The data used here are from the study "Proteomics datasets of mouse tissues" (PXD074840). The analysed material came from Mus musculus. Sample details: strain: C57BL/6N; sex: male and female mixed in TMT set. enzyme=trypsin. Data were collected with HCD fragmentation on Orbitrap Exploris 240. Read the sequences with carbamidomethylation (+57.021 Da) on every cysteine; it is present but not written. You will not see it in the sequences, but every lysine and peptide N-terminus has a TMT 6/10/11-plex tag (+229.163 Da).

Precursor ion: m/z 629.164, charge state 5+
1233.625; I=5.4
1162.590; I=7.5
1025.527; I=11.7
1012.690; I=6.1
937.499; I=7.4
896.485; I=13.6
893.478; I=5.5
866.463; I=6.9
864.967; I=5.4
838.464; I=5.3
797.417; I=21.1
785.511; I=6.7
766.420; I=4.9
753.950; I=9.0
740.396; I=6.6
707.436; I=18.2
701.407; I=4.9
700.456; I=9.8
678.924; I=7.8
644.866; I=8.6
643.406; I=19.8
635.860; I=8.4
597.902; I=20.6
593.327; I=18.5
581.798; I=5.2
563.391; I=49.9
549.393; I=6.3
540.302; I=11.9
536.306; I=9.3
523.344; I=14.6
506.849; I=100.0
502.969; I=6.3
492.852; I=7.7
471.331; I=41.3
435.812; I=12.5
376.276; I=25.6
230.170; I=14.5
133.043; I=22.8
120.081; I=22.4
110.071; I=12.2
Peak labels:
376.276: y1 +K
536.306: y2 +C
593.327: y3 +G
740.396: y4 +F
797.417: y5 +G
896.485: y6 +V
1025.527: y7 +E
1162.590: y8 +H
581.798: y8(2+)
1233.625: y9 +A
864.967: y14(2+)
893.478: y15(2+) +G
435.812: b4(2+)
471.331: b5(2+) +A
1012.690: b6 +A
506.849: b6(2+)
563.391: b7(2+) +I
643.406: b8(2+) +C
678.924: b9(2+) +A
707.436: b10(2+) +G
110.071: Imm-H
120.081: Imm-F
133.043: Imm-C(cam)
230.170: intact tag
Hits: {"KGLIAAICAGPTALLAHEVGFGCK": "confident, 99%"}
Molecular formula: C133[13C]12H240N33[15N]3O36S2
Calculated mass: 3140.7811 Da
Matched intensity: 77%
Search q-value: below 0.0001
Protein: Parkinson disease protein 7 homolog (Park7, Q99LX0)
Protein positions: 99-122
Organism: Mus musculus
Observed mass: 3140.784 Da
Stretches of unproven order: K1-I4, P11-L15